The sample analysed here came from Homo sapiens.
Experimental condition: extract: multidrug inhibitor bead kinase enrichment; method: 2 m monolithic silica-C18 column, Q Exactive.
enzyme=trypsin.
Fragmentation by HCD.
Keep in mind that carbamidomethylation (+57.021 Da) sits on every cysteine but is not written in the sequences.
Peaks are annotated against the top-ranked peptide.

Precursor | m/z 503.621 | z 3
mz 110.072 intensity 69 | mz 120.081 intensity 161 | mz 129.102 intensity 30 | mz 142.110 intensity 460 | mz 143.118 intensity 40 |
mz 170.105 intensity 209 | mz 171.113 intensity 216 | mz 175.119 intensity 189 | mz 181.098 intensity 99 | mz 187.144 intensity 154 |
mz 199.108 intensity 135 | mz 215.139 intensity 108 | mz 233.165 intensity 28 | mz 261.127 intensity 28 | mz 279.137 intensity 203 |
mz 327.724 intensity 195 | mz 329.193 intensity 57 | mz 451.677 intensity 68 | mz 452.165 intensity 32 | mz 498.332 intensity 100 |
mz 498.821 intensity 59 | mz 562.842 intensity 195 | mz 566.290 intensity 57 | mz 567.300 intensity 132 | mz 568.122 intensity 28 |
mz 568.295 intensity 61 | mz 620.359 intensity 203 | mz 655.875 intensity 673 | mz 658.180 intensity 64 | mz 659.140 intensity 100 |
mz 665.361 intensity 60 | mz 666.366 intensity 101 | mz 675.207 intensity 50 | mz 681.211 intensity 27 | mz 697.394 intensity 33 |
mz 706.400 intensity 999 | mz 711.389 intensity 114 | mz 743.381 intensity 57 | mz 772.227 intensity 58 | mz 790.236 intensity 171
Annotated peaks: 175.119 [y1], 327.724 [y5++], 562.842 [y9++], 620.359 [y10++], 655.875 [y11++], 706.400 [y12++], 199.108 [b2], 697.394 [y12-H2O++], 181.098 [b2-H2O], 171.113 [a2]
Best hit: PTADELLDRPLLR (confidence 99%)
Modifications: none
Chemical formula: C66H113N19O21
Theoretical neutral mass: 1507.8358 Da
Matched intensity: 50%
Cleavages seen: 6 of 12
Protein match: Serine/threonine-protein kinase Nek9 (NEK9, Q8TD19)
Protein's organism: Homo sapiens